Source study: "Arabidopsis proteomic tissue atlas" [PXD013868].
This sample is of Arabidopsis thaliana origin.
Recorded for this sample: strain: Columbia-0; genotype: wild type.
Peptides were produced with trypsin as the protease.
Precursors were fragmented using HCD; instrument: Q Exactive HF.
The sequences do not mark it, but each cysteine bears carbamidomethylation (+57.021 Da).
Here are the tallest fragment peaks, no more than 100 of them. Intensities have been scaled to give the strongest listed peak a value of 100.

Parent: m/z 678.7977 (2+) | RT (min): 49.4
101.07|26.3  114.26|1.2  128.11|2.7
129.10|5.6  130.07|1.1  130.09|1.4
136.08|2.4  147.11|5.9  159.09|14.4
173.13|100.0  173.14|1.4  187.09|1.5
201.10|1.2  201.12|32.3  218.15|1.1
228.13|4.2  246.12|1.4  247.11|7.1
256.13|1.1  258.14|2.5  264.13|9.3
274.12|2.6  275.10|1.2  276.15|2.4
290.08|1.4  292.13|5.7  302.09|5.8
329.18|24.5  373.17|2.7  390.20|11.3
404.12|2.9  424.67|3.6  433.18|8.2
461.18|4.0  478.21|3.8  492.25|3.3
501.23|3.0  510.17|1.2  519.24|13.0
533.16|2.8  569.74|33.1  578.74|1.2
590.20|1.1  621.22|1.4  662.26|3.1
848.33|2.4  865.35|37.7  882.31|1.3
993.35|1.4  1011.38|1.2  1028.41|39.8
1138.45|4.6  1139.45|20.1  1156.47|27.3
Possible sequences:
1. TVQYWCENEK (confidence 99%)
PTMs: only the fixed ones
Calculated monoisotopic mass: 1355.5816 Da
Cleavages seen: 7 of 9
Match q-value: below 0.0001
Source protein: Fe(3+)-Zn(2+) purple acid phosphatase 12 (PAP12, Q38924)
Residues: 89-98
Protein's organism: Arabidopsis thaliana
Neutral mass: 1355.581 Da
Peak labels:
147.11 → y1
276.15 → y2
390.20 → y3
519.24 → y4
865.35 → y6
433.18 → y6++
1028.41 → y7
1156.47 → y8
578.74 → y8++
201.12 → b2
329.18 → b3
492.25 → b4
129.10 → y1-H2O
130.09 → y1-NH3
258.14 → y2-H2O
373.17 → y3-NH3
501.23 → y4-H2O
848.33 → y6-NH3
424.67 → y6-NH3++
1011.38 → y7-NH3
1138.45 → y8-H2O
1139.45 → y8-NH3
569.74 → y8-H2O++
173.13 → a2
228.13 → int. VQ
264.13 → int. QY-CO
290.08 → int. CE
292.13 → int. QY
404.12 → int. CEN
478.21 → int. QYW
533.16 → int. CENE
590.20 → int. WCEN
101.07 → imm. Q
136.08 → imm. Y
159.09 → imm. W